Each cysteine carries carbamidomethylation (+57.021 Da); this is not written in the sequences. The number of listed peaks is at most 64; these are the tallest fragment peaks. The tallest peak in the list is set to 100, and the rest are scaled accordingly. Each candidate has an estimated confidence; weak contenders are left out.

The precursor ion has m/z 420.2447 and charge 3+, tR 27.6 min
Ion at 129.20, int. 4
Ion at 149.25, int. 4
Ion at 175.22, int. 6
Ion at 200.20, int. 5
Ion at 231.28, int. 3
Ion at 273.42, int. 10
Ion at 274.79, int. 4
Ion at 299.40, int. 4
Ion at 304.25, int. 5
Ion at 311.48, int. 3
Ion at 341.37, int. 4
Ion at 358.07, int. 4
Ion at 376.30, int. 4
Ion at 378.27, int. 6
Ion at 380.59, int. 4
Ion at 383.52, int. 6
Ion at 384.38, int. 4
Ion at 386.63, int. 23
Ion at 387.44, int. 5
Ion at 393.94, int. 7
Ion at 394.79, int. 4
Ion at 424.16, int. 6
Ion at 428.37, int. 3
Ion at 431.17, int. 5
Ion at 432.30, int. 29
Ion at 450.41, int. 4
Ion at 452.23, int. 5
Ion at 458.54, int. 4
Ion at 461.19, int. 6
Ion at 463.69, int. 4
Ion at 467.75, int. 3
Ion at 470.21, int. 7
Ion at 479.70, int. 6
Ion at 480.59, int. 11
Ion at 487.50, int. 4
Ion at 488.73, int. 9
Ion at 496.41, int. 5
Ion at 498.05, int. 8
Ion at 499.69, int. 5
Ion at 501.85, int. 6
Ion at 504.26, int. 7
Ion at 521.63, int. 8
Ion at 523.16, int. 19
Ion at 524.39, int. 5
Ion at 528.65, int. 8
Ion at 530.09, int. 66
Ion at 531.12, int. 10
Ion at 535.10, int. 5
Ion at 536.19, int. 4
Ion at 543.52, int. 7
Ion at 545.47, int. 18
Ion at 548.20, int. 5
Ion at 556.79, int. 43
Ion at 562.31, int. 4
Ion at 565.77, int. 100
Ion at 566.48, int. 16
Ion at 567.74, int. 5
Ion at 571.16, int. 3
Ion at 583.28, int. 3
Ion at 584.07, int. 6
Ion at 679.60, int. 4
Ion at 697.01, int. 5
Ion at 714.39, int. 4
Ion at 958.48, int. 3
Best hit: KATADNLIKQ[+0.9840]R
Reliability: very high, 99%
Molecular formula: C53H95N17O18 | Calculated mass: 1257.7041 Da | Taxon: Mus musculus | Measured neutral mass: 1257.712 Da | Stretches of unproven order: A4-D5, N6-L7
Annotation:
mz,ion
175.22,y(1)
304.25,y(2)
432.30,y(3)
545.47,y(4)
386.63,y(6)++
958.48,y(8)
530.09,y(9)++
565.77,y(10)++
200.20,b(2)
714.39,b(7)
556.79,y(10)-H2O++
273.42,y(4)++ or a(3)

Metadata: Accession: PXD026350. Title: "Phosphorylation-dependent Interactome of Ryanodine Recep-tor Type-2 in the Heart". The biological source of the sample is Mus musculus. The study maps proteins that bind the cardiac ryanodine receptor RyR2 in mouse ventricles and asks how phosphorylation at serine 2814 changes these interactions. Wild-type ventricular lysates were pulled down with anti-RyR2 antibody, IgG isotype control or beads only. Parallel anti-RyR2 pull-downs were done from wild-type, S2814A (non-phosphorylatable) and S2814D (phosphomimetic) knock-in mice. Recorded for this sample: material: heart ventricle lysate. Digestion was done with trypsin. Acquired on LTQ Orbitrap Discovery with CID. Fragment masses are of low resolution, good to about 0.5 m/z.